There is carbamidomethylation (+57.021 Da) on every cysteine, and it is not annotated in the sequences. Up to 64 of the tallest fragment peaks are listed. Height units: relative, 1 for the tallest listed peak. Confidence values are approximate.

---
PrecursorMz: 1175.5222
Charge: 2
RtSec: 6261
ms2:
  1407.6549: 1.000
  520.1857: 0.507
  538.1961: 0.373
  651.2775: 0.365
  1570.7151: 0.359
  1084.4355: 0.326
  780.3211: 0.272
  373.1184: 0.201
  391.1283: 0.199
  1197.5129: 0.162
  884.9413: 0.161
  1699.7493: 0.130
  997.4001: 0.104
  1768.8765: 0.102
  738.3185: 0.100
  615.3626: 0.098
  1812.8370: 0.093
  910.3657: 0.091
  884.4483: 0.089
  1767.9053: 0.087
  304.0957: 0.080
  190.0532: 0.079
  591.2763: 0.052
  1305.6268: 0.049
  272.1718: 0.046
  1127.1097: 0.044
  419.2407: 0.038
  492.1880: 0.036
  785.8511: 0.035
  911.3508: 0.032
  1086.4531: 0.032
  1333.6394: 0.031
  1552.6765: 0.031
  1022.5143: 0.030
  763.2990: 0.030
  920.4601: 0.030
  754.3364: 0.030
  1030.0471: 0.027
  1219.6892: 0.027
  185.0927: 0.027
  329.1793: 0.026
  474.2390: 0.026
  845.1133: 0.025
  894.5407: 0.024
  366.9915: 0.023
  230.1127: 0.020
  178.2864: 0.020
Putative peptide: [+42.0106]-M[+15.9949]NSFLEYPILSSGDSGTCSAR
Certainty: secure
Other candidates: nothing close
Modified residues: acetylation on the N-terminus and oxidation on M1
Theoretical neutral mass: 2349.0253 Da
Matched intensity: 77%
From protein: Homeobox protein Hox-A1 (HOXA1, P49639)
Protein's organism: Homo sapiens
Stretches of unproven order: P8-I9, G13-D14, G16-R21
Labelled peaks:
b1	190.0532
b2	304.0957
b3-18	373.1184
b3	391.1283
b4-18	520.1857
b4	538.1961
b5	651.2775
y7	738.3185
b6-17	763.2990
b6	780.3211
y9	910.3657
y10	997.4001
y11	1084.4355
y12	1197.5129
y14	1407.6549
y15	1570.7151
b15	1699.7493
y17	1812.8370

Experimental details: Biological source: Homo sapiens. Conditions of this sample: strain: U2OS; extract: His10-SUMO-2 conjugate purification (denaturing). Enzyme used for proteolysis: trypsin. Fragmentation was carried out by HCD.